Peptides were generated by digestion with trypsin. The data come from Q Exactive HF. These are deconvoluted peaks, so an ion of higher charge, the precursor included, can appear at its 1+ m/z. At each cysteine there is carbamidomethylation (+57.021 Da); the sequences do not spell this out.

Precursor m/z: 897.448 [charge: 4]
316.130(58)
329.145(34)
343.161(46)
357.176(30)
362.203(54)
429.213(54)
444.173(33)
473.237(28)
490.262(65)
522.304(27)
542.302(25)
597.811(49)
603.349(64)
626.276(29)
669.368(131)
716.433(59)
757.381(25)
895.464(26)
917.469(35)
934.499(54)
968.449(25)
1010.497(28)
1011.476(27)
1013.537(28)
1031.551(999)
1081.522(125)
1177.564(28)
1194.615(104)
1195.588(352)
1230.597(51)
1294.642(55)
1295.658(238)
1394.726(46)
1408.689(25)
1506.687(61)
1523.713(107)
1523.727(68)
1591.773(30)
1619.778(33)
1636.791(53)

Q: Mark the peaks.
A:
316.130,internal-PW[Dioxidation]
329.145,internal-VND
343.161,internal-NDI
357.176,internal-LDQ
362.203,y4
429.213,internal-PW[Dioxidation]L
444.173,internal-DQAE
473.237,y5-NH3
490.262,y5
522.304,b5
597.811,y10++
603.349,y6
626.276,internal-PEDANV
669.368,b6
716.433,y7
895.464,b8
917.469,y8-NH3
934.499,y8
1010.497,b9
1013.537,y9-H2O
1031.551,y9
1081.522,b10
1177.564,b11-H2O
1194.615,y10
1195.588,b11
1294.642,b12
1295.658,y11
1394.726,y12
1408.689,b13
1506.687,b14-NH3
1523.713,b14
1619.778,b15-NH3
1636.791,b15

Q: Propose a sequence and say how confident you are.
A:
* LASLHFPEDANVNDILDQAEVTYPW[Dioxidation]LLQSGAK: 90%

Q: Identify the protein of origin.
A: ATP citrate synthase (VDGE_06973, A0A444SB98), residues 80 to 111; it is shared, with other genes numbering 1.